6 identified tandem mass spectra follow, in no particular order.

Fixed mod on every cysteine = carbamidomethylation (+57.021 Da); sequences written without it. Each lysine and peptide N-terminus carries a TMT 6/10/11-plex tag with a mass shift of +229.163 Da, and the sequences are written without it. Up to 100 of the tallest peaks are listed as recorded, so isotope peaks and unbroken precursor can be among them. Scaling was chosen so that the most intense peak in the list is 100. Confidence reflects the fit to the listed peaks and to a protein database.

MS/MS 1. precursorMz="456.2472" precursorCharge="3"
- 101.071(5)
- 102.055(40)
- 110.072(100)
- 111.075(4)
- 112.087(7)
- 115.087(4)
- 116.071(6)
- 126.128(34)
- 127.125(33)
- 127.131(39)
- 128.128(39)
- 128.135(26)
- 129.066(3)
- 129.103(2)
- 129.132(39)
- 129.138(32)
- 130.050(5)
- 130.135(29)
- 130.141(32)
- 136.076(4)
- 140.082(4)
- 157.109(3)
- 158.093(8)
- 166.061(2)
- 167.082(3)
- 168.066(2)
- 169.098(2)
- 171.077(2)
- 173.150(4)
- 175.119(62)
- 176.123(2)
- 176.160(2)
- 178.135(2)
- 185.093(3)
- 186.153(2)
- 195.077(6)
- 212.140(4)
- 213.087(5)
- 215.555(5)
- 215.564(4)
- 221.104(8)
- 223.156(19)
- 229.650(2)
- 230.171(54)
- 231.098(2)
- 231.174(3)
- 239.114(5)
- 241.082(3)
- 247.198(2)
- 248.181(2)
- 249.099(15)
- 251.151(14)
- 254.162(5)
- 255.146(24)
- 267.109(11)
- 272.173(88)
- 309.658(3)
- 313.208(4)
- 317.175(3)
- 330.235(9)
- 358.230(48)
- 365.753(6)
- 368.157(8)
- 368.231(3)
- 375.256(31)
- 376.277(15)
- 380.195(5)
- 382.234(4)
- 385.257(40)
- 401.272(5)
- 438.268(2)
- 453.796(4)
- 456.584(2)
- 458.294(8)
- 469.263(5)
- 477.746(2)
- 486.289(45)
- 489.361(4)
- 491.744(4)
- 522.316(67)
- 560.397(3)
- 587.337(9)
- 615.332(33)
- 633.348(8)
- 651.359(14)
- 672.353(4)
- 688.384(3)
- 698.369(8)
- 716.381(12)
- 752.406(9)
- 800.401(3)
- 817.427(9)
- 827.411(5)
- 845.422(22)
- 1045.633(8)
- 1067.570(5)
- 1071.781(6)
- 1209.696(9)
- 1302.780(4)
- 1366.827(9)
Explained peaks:
| m/z | ion |
|---|---|
| 175.12 | y1 +R |
| 272.17 | y2 +P |
| 385.26 | y3 +I |
| 522.32 | y4 +H |
| 651.36 | y5 +E |
| 752.41 | y6 +T |
| 358.23 | b1 +Q |
| 486.29 | b2 +Q |
| 615.33 | b3 +E |
| 716.38 | b4 +T |
| 845.42 | b5 +E |
| 491.74 | b6^2 +H |
| 157.11 | y1-H2O |
| 158.09 | y1-NH3 |
| 254.16 | y2-H2O |
| 255.15 | y2-NH3 |
| 368.23 | y3-NH3 |
| 633.35 | y5-H2O |
| 317.18 | y5-H2O^2 |
| 469.26 | b2-NH3 |
| 698.37 | b4-H2O |
| 827.41 | b5-H2O |
| 330.24 | a1 |
| 458.29 | a2 |
| 587.34 | a3 |
| 688.38 | a4 |
| 817.43 | a5 |
| 213.09 | internal-ET-H2O |
| 223.16 | internal-HI-CO |
| 231.10 | internal-ET |
| 239.11 | internal-EH-CO |
| 249.10 | internal-EH-H2O |
| 251.15 | internal-HI |
| 267.11 | internal-EH |
| 368.16 | internal-TEH |
| 380.20 | internal-EHI |
| 101.07 | imm Q |
| 102.06 | imm E |
| 110.07 | imm H |
| 112.09 | imm R-NH3 |
| 230.17 | intact tag |
| 126.13 | reporter ion |
| 127.13 | reporter ion |
| 127.13 | reporter ion |
| 128.13 | reporter ion |
| 128.14 | reporter ion |
| 129.13 | reporter ion |
| 129.14 | reporter ion |
| 130.14 | reporter ion |
| 130.14 | reporter ion |
| 111.08 | imm H isotope |
| 176.12 | y1 isotope |
| 231.17 | intact tag isotope |
Putative peptide: QQETEHIPR, probability 99%
Monoisotopic mass: 1365.7204 Da
Precursor mass error: -0.4 ppm
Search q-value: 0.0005

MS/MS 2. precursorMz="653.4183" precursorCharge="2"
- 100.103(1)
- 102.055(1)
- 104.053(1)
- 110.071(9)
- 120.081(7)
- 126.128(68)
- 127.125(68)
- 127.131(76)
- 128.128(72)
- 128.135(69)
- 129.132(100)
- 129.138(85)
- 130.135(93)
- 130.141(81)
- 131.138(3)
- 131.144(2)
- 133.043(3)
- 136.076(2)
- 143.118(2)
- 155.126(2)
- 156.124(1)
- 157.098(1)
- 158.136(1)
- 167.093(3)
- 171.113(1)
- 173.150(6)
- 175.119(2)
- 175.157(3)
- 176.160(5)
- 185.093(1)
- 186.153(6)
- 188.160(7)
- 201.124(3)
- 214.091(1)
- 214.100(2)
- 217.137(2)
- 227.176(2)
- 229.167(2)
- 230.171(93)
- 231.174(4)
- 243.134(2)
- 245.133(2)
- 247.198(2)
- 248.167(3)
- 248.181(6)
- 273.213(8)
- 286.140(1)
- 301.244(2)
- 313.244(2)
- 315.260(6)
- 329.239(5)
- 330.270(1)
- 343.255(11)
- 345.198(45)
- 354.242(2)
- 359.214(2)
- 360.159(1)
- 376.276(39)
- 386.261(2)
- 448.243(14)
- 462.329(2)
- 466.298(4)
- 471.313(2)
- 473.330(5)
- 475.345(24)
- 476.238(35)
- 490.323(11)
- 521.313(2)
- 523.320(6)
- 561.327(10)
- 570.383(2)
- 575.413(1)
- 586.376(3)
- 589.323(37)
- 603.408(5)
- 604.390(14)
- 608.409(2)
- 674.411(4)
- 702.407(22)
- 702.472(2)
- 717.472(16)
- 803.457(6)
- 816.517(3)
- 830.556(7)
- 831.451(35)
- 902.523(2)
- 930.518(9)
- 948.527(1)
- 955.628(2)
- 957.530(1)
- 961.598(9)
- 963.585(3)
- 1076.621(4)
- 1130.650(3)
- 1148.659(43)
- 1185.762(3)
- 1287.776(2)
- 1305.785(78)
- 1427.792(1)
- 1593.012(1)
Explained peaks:
| m/z | ion |
|---|---|
| 376.28 | y1 +K |
| 963.59 | y6 |
| 343.26 | b1 +L |
| 490.32 | b2 +F |
| 603.41 | b3 +L |
| 702.47 | b4 +V |
| 816.52 | b5 +N |
| 315.26 | a1 |
| 462.33 | a2 |
| 575.41 | a3 |
| 120.08 | imm F |
| 230.17 | intact tag |
| 126.13 | reporter ion |
| 127.13 | reporter ion |
| 127.13 | reporter ion |
| 128.13 | reporter ion |
| 128.14 | reporter ion |
| 129.13 | reporter ion |
| 129.14 | reporter ion |
| 130.14 | reporter ion |
| 130.14 | reporter ion |
| 131.14 | reporter ion |
| 131.14 | reporter ion |
| 231.17 | intact tag isotope |
Putative peptide: LFLVNNK, probability 90%
Monoisotopic mass: 1304.8222 Da
Precursor mass error: -0.1 ppm
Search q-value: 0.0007

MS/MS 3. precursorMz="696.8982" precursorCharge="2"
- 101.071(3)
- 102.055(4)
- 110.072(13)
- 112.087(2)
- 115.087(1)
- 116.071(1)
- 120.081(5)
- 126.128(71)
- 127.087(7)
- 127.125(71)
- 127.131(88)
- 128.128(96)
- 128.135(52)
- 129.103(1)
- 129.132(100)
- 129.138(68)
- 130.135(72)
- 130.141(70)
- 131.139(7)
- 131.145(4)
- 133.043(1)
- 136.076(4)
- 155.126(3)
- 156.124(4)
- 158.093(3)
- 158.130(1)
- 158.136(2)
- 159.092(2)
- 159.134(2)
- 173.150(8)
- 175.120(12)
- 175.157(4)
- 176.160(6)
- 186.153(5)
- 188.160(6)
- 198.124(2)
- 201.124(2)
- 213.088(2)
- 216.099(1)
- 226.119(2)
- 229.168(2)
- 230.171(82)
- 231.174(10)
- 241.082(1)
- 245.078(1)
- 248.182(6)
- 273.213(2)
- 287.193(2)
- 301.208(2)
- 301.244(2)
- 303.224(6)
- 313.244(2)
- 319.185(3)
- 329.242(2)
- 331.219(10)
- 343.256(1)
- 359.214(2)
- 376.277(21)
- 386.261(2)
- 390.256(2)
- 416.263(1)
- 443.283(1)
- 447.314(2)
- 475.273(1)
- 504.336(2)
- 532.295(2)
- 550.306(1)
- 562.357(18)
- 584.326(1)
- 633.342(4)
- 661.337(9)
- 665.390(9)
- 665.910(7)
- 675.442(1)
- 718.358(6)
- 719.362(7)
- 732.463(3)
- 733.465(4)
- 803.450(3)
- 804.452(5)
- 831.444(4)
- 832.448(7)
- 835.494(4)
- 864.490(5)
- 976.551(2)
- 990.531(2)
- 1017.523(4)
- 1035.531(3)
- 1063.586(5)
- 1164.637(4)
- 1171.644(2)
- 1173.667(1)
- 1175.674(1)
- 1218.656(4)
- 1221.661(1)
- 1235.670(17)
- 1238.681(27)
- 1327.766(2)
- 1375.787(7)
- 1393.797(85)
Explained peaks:
| m/z | ion |
|---|---|
| 376.28 | y1 +K |
| 562.36 | y2 +W |
| 675.44 | y3 +I |
| 732.46 | y4 +G |
| 331.22 | b1 +T |
| 475.27 | b3 +SG |
| 532.30 | b4 +G |
| 661.34 | b5 +E |
| 718.36 | b6 +G |
| 831.44 | b7 +I |
| 1017.52 | b8 +W |
| 303.22 | a1 |
| 390.26 | a2 |
| 633.34 | a5 |
| 803.45 | a7 |
| 102.06 | imm E |
| 159.09 | imm W |
| 230.17 | intact tag |
| 126.13 | reporter ion |
| 127.13 | reporter ion |
| 127.13 | reporter ion |
| 128.13 | reporter ion |
| 128.14 | reporter ion |
| 129.13 | reporter ion |
| 129.14 | reporter ion |
| 130.14 | reporter ion |
| 130.14 | reporter ion |
| 131.14 | reporter ion |
| 131.15 | reporter ion |
| 231.17 | intact tag isotope |
Putative peptide: TSGGEGIWK, probability 99%
Monoisotopic mass: 1391.7815 Da
Precursor mass error: +0.3 ppm
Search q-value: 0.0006

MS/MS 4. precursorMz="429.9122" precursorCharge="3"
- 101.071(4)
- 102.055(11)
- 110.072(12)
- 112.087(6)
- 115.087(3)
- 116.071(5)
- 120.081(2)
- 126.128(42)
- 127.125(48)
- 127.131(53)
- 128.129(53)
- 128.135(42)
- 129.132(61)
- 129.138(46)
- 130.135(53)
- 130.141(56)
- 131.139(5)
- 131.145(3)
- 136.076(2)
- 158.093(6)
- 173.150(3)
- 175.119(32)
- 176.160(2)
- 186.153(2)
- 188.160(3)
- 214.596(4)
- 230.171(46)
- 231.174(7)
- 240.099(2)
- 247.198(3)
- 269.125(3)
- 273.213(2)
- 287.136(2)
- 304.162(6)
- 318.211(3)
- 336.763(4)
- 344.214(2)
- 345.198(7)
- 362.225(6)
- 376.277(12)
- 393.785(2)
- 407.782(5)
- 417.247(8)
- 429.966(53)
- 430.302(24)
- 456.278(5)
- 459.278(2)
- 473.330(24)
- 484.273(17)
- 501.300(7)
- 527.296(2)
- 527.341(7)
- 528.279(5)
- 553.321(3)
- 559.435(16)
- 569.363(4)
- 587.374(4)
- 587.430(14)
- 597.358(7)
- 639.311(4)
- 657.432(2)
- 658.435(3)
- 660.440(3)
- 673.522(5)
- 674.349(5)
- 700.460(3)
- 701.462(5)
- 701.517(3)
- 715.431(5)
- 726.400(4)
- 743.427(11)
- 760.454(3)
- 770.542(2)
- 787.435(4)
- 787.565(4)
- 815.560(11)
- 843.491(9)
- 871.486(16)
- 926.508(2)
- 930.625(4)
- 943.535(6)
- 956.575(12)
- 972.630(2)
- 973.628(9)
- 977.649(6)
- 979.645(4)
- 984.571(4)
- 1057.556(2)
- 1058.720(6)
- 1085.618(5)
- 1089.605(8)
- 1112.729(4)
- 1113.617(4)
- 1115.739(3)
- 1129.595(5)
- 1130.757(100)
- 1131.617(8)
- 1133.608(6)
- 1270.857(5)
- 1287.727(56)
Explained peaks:
| m/z | ion |
|---|---|
| 175.12 | y1 +R |
| 304.16 | y2 +E |
| 417.25 | y3 +L |
| 674.35 | y5 +EQ |
| 787.44 | y6 +L |
| 943.54 | y7 +R |
| 345.20 | b1 +D |
| 501.30 | b2 +R |
| 743.43 | b4 +LE |
| 871.49 | b5 +Q |
| 984.57 | b6 +L |
| 1113.62 | b7 +E |
| 158.09 | y1-NH3 |
| 287.14 | y2-NH3 |
| 527.30 | y4-H2O |
| 528.28 | y4-NH3 |
| 926.51 | y7-NH3 |
| 484.27 | b2-NH3 |
| 597.36 | b3-NH3 |
| 726.40 | b4-NH3 |
| 715.43 | a4 |
| 843.49 | a5 |
| 956.58 | a6 |
| 1085.62 | a7 |
| 1287.73 | precursor |
| 101.07 | imm Q |
| 102.06 | imm E |
| 112.09 | imm R-NH3 |
| 230.17 | intact tag |
| 126.13 | reporter ion |
| 127.13 | reporter ion |
| 127.13 | reporter ion |
| 128.13 | reporter ion |
| 128.14 | reporter ion |
| 129.13 | reporter ion |
| 129.14 | reporter ion |
| 130.14 | reporter ion |
| 130.14 | reporter ion |
| 131.14 | reporter ion |
| 131.15 | reporter ion |
| 231.17 | intact tag isotope |
Putative peptide: DRLEQLER, probability 99%
Monoisotopic mass: 1286.7146 Da
Precursor mass error: +0.2 ppm
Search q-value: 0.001

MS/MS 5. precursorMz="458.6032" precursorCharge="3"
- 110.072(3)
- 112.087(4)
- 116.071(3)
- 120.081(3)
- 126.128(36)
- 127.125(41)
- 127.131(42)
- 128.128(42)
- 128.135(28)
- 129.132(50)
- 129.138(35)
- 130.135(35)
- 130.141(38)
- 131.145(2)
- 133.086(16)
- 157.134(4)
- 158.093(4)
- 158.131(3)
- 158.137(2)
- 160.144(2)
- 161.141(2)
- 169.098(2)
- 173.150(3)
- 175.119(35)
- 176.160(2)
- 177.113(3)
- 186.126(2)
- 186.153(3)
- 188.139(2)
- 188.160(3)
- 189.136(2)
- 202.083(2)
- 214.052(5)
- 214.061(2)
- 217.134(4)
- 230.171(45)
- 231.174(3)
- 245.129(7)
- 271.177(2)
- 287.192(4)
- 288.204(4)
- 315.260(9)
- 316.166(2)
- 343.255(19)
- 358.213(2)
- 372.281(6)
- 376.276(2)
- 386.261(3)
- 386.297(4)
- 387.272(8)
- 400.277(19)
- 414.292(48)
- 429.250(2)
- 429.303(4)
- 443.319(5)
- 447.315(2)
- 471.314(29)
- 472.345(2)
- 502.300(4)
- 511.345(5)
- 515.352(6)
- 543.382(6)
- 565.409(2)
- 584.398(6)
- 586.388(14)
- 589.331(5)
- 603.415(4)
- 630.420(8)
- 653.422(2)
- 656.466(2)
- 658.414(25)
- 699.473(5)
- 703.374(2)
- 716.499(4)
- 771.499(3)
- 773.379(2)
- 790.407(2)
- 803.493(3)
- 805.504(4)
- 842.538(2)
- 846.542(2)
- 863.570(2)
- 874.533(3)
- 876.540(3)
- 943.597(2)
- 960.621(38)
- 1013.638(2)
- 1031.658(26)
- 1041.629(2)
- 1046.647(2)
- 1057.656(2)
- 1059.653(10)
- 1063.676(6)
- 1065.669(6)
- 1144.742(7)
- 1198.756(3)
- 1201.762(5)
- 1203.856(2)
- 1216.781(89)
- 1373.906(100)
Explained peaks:
| m/z | ion |
|---|---|
| 175.12 | y1 +R |
| 288.20 | y2 +I |
| 387.27 | y3 +V |
| 502.30 | y4 +D |
| 589.33 | y5 +S |
| 703.37 | y6 +N |
| 790.41 | y7 +S |
| 287.19 | b1 +G |
| 400.28 | b2 +L |
| 471.31 | b3 +A |
| 584.40 | b4 +L |
| 158.09 | y1-NH3 |
| 271.18 | y2-NH3 |
| 773.38 | y7-NH3 |
| 653.42 | b5-H2O |
| 372.28 | a2 |
| 443.32 | a3 |
| 112.09 | imm R-NH3 |
| 230.17 | intact tag |
| 126.13 | reporter ion |
| 127.13 | reporter ion |
| 127.13 | reporter ion |
| 128.13 | reporter ion |
| 128.14 | reporter ion |
| 129.13 | reporter ion |
| 129.14 | reporter ion |
| 130.14 | reporter ion |
| 130.14 | reporter ion |
| 131.15 | reporter ion |
| 231.17 | intact tag isotope |
Putative peptide: GLALSNSDVIR, probability 99%
Monoisotopic mass: 1372.7877 Da
Precursor mass error: +0.0 ppm
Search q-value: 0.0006

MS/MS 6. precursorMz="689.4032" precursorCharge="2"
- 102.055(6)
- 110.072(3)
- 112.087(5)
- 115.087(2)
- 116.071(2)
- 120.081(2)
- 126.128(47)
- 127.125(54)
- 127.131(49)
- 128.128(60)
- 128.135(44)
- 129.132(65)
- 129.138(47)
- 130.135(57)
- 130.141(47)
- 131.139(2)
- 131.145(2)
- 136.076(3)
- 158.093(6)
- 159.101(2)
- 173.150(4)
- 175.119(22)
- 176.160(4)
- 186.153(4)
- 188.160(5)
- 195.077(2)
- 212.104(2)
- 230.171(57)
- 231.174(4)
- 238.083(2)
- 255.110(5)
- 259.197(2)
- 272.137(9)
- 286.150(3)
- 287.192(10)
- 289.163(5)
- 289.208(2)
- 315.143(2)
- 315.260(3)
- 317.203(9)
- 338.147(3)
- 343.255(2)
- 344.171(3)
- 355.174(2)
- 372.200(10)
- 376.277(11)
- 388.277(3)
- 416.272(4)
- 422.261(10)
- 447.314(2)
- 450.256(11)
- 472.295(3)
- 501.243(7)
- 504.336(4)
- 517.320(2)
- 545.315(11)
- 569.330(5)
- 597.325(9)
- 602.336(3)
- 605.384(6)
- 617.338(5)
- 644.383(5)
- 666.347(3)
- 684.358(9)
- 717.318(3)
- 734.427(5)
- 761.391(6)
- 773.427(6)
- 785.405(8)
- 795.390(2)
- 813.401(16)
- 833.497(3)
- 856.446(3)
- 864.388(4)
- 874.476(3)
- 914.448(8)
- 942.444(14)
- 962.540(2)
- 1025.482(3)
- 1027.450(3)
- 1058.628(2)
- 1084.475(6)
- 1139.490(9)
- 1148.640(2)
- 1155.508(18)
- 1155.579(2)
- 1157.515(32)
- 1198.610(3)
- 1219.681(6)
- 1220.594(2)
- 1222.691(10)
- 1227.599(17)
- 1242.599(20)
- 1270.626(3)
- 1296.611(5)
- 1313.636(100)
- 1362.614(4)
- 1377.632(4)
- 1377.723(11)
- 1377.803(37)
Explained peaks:
| m/z | ion |
|---|---|
| 376.28 | y1 +K |
| 504.34 | y2 +Q |
| 605.38 | y3 +T |
| 734.43 | y4 +E |
| 833.50 | y5 +V |
| 962.54 | y6 +E |
| 317.20 | b1 +S |
| 416.27 | b2 +V |
| 545.32 | b3 +E |
| 644.38 | b4 +V |
| 773.43 | b5 +E |
| 874.48 | b6 +T |
| 289.21 | a1 |
| 388.28 | a2 |
| 517.32 | a3 |
| 1377.80 | precursor |
| 102.06 | imm E |
| 230.17 | intact tag |
| 126.13 | reporter ion |
| 127.13 | reporter ion |
| 127.13 | reporter ion |
| 128.13 | reporter ion |
| 128.14 | reporter ion |
| 129.13 | reporter ion |
| 129.14 | reporter ion |
| 130.14 | reporter ion |
| 130.14 | reporter ion |
| 131.14 | reporter ion |
| 131.15 | reporter ion |
| 231.17 | intact tag isotope |
Putative peptide: SVEVETQK, probability 90%
Monoisotopic mass: 1376.7917 Da
Precursor mass error: +0.1 ppm
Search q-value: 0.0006

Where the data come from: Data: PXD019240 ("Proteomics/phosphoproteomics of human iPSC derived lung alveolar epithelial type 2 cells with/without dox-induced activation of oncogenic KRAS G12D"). The sample was taken from Homo sapiens. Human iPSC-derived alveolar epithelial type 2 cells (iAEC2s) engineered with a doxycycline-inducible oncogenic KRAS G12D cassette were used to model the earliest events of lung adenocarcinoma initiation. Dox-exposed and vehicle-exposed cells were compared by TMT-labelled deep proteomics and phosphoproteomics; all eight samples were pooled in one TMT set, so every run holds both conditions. Digestion protease: trypsin. Spectrometer: Q Exactive HF-X. The peak lists were processed by MaxQuant, which moves fragments of known charge to their 1+ m/z.